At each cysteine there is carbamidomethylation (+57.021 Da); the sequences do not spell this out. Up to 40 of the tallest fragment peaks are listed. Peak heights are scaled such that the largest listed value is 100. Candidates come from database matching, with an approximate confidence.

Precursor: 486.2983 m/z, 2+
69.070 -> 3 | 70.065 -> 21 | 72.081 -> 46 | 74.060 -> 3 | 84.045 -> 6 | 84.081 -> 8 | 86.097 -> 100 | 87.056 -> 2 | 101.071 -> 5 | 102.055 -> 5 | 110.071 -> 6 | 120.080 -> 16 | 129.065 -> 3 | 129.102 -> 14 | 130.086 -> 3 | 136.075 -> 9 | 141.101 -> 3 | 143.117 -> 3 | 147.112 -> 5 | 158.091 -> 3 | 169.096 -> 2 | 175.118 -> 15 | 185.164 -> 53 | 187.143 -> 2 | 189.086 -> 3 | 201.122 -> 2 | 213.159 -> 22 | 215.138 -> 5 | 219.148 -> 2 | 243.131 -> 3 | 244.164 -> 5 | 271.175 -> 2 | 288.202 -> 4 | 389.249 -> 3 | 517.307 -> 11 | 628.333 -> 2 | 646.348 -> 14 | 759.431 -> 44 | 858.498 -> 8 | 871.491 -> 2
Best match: IVLEQTLR - 80%; else LVIEQTLR - 20%
Leucine and isoleucine cannot be told apart here.
Observed mass: 970.582 Da
Fragment ions for the first candidate: V immonium (72.08), T immonium (74.06), E-H2O immonium (84.05), L/I immonium (86.10), Q immonium (101.07), E immonium (102.06), y1-NH3 (158.09), y1 (175.12), a2 (185.16), int. TL-CO (187.14), b2 (213.16), int. TL (215.14), int. LE (243.13), y2-NH3 (271.18), y2 (288.20), y3 (389.25), y4 (517.31), y5-H2O (628.33), y5 (646.35), y6 (759.43), y7 (858.50)

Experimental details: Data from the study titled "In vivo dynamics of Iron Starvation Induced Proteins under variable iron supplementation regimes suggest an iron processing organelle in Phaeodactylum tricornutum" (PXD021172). Taxon: Phaeodactylum tricornutum. The sample: material: cells. Digest: trypsin. Instrument | Q Exactive Plus.